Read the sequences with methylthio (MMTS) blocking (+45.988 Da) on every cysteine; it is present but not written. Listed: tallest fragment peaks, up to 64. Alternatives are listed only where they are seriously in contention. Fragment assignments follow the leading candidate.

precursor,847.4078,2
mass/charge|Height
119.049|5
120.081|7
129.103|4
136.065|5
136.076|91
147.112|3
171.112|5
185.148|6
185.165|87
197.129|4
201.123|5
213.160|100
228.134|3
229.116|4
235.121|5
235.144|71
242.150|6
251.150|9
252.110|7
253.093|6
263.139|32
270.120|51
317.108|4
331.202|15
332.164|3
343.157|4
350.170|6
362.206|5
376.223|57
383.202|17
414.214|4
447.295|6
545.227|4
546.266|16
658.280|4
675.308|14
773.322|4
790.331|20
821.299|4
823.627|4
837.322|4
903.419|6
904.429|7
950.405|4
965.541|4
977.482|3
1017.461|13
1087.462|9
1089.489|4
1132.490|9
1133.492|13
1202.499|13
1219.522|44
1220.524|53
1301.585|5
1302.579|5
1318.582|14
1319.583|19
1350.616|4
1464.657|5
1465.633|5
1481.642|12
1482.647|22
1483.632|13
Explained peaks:
270.12,y2 +HN
383.20,y3 +L
546.27,y4 +Y
675.31,y5 +E
790.33,y6 +D
903.42,y7 +L
1017.46,y8 +N
1132.49,y9 +D
1219.52,y10 +S
1318.58,y11 +V
1481.64,y12 +Y
213.16,b2 +IV
376.22,b3 +Y
252.11,y2-H2O
253.09,y2-NH3
658.28,y5-NH3
1202.50,y10-NH3
185.17,a2
201.12,internal LD-CO
228.13,internal NL
229.12,internal LD
235.14,internal VY-CO
251.15,internal LH
263.14,internal VY
317.11,internal SDN
350.17,internal YVS
362.21,internal VYV
414.21,internal YLH
136.08,immonium Y
1220.52,y10 isotope
1319.58,y11 isotope
Peptide call: IVYVSDNLDEYLHN (confidence 0.99)
Chemical formula: C76H112N18O26
Precursor error: +0.9 ppm
Matched intensity: 80%
Bond coverage: 11 of 13
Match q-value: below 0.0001
Observed mass: 1692.801 Da
Stretches of unproven order: I1-V2, H13-N14

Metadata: Species sampled: Diaphorina citri. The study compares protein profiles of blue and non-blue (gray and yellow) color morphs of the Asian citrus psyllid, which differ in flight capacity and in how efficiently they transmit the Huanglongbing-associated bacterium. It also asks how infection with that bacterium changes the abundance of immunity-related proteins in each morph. Proteolytic enzyme: trypsin. Data were collected on Q Exactive.